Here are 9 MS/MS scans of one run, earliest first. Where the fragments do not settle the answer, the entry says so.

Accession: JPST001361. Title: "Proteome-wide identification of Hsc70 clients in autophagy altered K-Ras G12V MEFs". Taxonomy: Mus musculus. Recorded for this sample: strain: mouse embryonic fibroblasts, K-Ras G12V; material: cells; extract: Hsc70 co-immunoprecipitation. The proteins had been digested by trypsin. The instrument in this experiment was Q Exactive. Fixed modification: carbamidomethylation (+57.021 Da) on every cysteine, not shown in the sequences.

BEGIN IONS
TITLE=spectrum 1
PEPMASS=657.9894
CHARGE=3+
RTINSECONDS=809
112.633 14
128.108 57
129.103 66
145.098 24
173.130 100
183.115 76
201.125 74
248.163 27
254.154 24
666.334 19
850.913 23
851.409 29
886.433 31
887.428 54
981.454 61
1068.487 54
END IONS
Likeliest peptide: VTASSAATSKSPSMSTTETK 90%
Formula: C79H138N22O34S; Species: Mus musculus
Interpreted peaks:
- y(1)-H2O, 129.103
- a(2), 173.130
- b(2)-H2O, 183.115
- b(2), 201.125
- y(2), 248.163
- b(3)-H2O, 254.154
- y(6), 666.334
- y(17)++, 850.913
- y(17)++ 13C, 851.409
- y(18)++, 886.433
- y(9), 981.454
- y(10), 1068.487

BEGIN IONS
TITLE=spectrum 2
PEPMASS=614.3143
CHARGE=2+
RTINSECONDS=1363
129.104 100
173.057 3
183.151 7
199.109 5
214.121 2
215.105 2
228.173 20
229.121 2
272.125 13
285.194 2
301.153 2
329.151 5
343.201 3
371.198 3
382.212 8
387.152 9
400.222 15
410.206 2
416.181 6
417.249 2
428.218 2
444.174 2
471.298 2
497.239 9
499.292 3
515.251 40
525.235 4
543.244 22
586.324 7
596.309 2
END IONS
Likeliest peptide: unknown

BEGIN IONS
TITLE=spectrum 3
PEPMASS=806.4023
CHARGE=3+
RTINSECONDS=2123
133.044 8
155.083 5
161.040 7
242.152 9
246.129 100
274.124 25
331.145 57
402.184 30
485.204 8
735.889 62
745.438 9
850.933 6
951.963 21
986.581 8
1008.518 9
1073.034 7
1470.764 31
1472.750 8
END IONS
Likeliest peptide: CIGAIAMTEPGAGSDLQGVRTNAK 90%
Formula: C99H169N31O35S2; Species: Mus musculus
Interpreted peaks:
- a(1), 133.044
- int(PG), 155.083
- int(LQ), 242.152
- a(2), 246.129
- b(2), 274.124
- b(3), 331.145
- b(4), 402.184
- int(PGAGSD), 485.204
- y(15)++, 735.889
- y(7), 745.438
- y(17)++, 850.933
- y(19)++, 951.963
- y(9), 986.581
- y(20)++, 1008.518
- y(15), 1470.764

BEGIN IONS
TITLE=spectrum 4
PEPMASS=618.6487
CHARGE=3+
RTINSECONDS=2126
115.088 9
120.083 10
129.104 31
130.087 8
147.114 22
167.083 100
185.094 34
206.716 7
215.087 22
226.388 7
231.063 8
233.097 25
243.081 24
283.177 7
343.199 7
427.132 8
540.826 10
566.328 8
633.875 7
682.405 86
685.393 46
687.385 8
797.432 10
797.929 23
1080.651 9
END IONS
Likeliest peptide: EMDDPSVGPKIPQALEK 90%
Formula: C80H132N20O28S; Species: Mus musculus
Interpreted peaks:
- y(1)-H2O, 129.104
- y(1)-NH3, 130.087
- y(1), 147.114
- int(PS-H2O), 167.083
- int(PS), 185.094
- int(DD), 231.063
- a(2), 233.097
- b(2)-H2O, 243.081
- int(GPK), 283.177
- y(6)++, 343.199
- y(10)++, 540.826
- y(12)++, 633.875
- y(13)++, 682.405
- y(6), 685.393
- y(15)++, 797.432
- y(10), 1080.651

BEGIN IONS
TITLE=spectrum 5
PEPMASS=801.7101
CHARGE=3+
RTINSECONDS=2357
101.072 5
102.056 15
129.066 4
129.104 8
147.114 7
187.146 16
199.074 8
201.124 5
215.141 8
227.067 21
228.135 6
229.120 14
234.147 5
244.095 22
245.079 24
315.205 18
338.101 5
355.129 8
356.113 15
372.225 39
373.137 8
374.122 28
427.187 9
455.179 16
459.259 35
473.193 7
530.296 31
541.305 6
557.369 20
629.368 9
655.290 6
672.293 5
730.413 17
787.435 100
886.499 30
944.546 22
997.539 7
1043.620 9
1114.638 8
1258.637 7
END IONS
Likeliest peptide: EDEVQAGDTTVEDQVGTVASGPAK 99%
Formula: C98H159N27O43; Species: Mus musculus
Interpreted peaks:
- imm. Q, 101.072
- a(1), 102.056
- int(AG), 129.066
- y(1)-H2O, 129.104
- y(1), 147.114
- y(2)-NH3, 201.124
- b(2)-H2O, 227.067
- int(VQ), 228.135
- int(EV), 229.120
- int(DQ), 244.095
- b(2), 245.079
- y(3), 315.205
- int(EDQ-H2O), 355.129
- b(3)-H2O, 356.113
- y(4), 372.225
- int(EDQ), 373.137
- b(3), 374.122
- b(4)-H2O, 455.179
- y(5), 459.259
- b(4), 473.193
- y(6), 530.296
- y(7), 629.368
- b(6), 672.293
- y(8), 730.413
- y(9), 787.435
- y(10), 886.499
- y(11)-NH3, 997.539
- y(13), 1258.637

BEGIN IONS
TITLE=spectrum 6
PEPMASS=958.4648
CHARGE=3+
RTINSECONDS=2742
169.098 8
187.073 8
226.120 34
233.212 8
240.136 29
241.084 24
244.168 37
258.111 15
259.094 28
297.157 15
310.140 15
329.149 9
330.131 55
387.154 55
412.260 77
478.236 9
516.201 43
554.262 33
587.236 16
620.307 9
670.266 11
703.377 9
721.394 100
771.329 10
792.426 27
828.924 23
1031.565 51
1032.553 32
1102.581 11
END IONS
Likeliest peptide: [Acetyl]-SEAGEATTGGTTLPQAAADAPAAAPPDPAPK 90%
Formula: C122H193N33O47; Species: Mus musculus
Interpreted peaks:
- int(AP), 169.098
- int(GE), 187.073
- int(PQ), 226.120
- int(APA), 240.136
- b(2)-H2O, 241.084
- y(2), 244.168
- int(EAG), 258.111
- b(2), 259.094
- int(PQA), 297.157
- int(PPD), 310.140
- int(AGEA), 329.149
- b(3), 330.131
- b(4), 387.154
- y(4), 412.260
- int(PPDPA), 478.236
- b(5), 516.201
- int(PQAAAD), 554.262
- b(6), 587.236
- b(7)-H2O, 670.266
- y(7)-H2O, 703.377
- y(7), 721.394
- b(8)-H2O, 771.329
- y(8), 792.426
- y(11), 1031.565
- y(12), 1102.581

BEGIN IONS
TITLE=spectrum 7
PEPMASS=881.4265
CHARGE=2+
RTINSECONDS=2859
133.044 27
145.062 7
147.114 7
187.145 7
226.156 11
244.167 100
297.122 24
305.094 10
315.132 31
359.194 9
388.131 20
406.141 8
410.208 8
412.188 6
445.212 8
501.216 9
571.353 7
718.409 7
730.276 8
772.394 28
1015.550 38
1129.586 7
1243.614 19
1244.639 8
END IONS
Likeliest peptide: SGCTINNPAEFIVDPK 99%
Formula: C76H120N20O26S; Species: Mus musculus
Interpreted peaks:
- imm. C(cam), 133.044
- b(2), 145.062
- y(1), 147.114
- y(2)-H2O, 226.156
- y(2), 244.167
- b(3), 305.094
- y(3), 359.194
- b(4)-H2O, 388.131
- b(4), 406.141
- int(NPAE), 412.188
- int(PAEF), 445.212
- b(5)-H2O, 501.216
- y(5), 571.353
- y(6), 718.409
- b(7)-NH3, 730.276
- y(9), 1015.550
- y(10), 1129.586

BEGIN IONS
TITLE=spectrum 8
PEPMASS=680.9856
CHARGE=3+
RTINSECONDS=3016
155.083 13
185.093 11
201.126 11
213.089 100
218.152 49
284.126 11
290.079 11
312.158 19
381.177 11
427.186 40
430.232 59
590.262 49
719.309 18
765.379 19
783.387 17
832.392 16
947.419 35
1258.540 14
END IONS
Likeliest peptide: GPSVDVEVPDVDLECPDAK 90%
Formula: C86H137N21O34S; Species: Mus musculus
Interpreted peaks:
- b(2), 155.083
- int(PS), 185.093
- y(2)-NH3, 201.126
- int(PD), 213.089
- y(2), 218.152
- int(PDA), 284.126
- int(VPD), 312.158
- int(PDVD), 427.186
- y(4), 430.232
- y(5), 590.262
- y(6), 719.309
- b(8)-H2O, 765.379
- b(8), 783.387
- y(7), 832.392
- y(8), 947.419

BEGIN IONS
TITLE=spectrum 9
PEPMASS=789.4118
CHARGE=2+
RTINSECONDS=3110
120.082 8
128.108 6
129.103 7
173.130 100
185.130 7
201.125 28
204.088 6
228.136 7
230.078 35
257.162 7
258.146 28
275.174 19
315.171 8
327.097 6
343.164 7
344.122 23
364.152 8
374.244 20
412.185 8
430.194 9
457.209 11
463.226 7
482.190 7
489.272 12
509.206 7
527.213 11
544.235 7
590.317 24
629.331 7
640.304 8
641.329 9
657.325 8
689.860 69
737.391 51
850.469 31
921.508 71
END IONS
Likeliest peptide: SINDNIAIFTDVQK 99%
Formula: C69H112N18O24; Species: Mus musculus
Interpreted peaks:
- imm. F, 120.082
- y(1)-H2O, 129.103
- a(2), 173.130
- int(IA), 185.130
- b(2), 201.125
- int(IN), 228.136
- int(ND), 230.078
- y(2)-H2O, 257.162
- y(2)-NH3, 258.146
- y(2), 275.174
- b(3), 315.171
- int(IND), 343.164
- int(NDN), 344.122
- int(FTD), 364.152
- y(3), 374.244
- b(4)-H2O, 412.185
- b(4), 430.194
- int(INDN), 457.209
- y(4), 489.272
- b(5)-NH3, 527.213
- b(5), 544.235
- y(5), 590.317
- a(6), 629.331
- b(6)-NH3, 640.304
- b(6), 657.325
- y(6), 737.391
- y(7), 850.469
- y(8), 921.508